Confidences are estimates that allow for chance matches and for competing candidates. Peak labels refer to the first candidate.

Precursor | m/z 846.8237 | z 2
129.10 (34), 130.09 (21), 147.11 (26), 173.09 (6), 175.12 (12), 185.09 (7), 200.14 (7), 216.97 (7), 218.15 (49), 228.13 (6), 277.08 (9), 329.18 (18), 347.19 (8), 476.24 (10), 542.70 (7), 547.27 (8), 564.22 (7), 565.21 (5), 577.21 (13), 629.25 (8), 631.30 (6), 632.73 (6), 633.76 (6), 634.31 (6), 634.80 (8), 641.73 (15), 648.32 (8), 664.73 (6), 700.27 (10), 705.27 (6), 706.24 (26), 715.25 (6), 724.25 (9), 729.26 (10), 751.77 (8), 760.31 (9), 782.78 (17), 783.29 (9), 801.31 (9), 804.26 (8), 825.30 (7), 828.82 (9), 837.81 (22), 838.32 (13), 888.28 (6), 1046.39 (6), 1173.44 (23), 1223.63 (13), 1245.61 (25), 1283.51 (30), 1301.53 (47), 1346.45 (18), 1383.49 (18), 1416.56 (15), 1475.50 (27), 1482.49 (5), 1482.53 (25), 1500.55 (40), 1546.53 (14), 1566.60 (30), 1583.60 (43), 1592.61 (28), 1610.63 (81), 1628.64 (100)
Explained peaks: 218.15 -> y2 | 1301.53 -> y12 | 129.10 -> y1-H2O | 1283.51 -> y12-H2O | 1475.50 -> b13 | 147.11 -> y1 | 1482.53 -> b14-CH4SO | 837.81 -> precursor-H2O^2+ | 130.09 -> y1-NH3 | 1346.45 -> b12 | 329.18 -> y3-H2O | 1416.56 -> y13 | 1546.53 -> b14 | 700.27 -> y13-NH3^2+ | 476.24 -> y4 | 277.08 -> b2 | 547.27 -> y5 | 648.32 -> y6 | 347.19 -> y3 | 564.22 -> y10-H2O^2+ | 200.14 -> y2-H2O | 631.30 -> y6-NH3
Putative peptide: M(ox)EDGVGC(cam)LETAEEAK plus a calcium ion in place of two protons (+37.947 Da), site not determined, probability 90%
From protein: Myosin-9 (Myh9, Q62812)
Precursor neutral mass: 1691.633 Da

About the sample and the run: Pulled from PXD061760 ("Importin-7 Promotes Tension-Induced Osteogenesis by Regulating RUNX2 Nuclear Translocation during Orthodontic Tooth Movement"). Material from Rattus norvegicus was analysed. Sample details: material: bone marrow mesenchymal stem cells (lysate); pull-down: anti-IPO7 antibody; extract: immunoprecipitate. Proteolysis was carried out with trypsin. Note that the instrument was Q Exactive. Where isotope peaks gave a fragment's charge, it was converted to its singly charged m/z.